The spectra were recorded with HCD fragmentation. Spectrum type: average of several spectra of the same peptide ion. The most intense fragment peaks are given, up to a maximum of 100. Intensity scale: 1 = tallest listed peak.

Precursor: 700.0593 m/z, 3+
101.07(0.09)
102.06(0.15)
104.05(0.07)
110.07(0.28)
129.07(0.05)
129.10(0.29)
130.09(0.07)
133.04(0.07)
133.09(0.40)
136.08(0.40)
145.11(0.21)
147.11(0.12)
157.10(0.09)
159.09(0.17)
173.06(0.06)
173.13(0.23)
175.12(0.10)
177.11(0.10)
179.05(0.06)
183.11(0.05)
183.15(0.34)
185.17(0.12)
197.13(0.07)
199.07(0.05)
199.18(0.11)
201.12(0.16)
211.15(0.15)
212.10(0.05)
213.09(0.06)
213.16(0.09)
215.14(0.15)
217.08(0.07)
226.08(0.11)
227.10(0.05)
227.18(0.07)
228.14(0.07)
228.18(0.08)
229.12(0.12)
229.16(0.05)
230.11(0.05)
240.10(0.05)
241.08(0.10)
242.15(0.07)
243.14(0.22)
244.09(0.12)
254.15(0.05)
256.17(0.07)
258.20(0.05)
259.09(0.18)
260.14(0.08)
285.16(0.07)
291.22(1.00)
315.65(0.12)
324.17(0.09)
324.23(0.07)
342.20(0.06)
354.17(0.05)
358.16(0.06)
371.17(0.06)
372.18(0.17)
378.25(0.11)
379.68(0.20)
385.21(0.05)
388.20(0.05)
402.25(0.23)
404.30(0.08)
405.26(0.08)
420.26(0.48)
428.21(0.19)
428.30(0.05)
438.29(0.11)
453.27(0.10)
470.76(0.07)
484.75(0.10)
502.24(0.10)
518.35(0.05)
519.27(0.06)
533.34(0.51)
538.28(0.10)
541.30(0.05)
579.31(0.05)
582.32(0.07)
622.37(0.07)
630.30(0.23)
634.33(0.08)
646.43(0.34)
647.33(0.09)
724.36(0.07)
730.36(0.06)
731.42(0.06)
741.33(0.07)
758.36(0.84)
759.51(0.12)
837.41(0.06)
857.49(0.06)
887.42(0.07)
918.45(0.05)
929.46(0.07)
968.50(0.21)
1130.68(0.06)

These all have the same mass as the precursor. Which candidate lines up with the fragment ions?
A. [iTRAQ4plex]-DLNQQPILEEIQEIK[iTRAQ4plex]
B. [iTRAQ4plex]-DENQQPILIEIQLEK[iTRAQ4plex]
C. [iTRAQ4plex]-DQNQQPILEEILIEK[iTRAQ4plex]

Final answer: C, [iTRAQ4plex]-DQNQQPILEEILIEK[iTRAQ4plex]. b and y ions with a match: 4 for A, 4 for B and 12 for C.

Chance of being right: 0.99
Fragment matches: 101.07 (Q immonium) | 102.06 (E immonium) | 145.11 (whole tag) | 260.14 (b1) | 291.22 (y1) | 324.23 (int. PIL) | 354.17 (int. LEE-H2O) | 371.17 (b2-NH3) | 372.18 (int. LEE) | 388.20 (b2) | 402.25 (y2-H2O) | 420.26 (y2) | 453.27 (int. PILE) | 502.24 (b3) | 533.34 (y3) | 582.32 (int. PILEE) | 630.30 (b4) | 646.43 (y4) | 730.36 (a5) | 741.33 (b5-NH3) | 758.36 (b5) | 759.51 (y5) | 837.41 (b6-H2O) | 968.50 (b7) | 1130.68 (y8)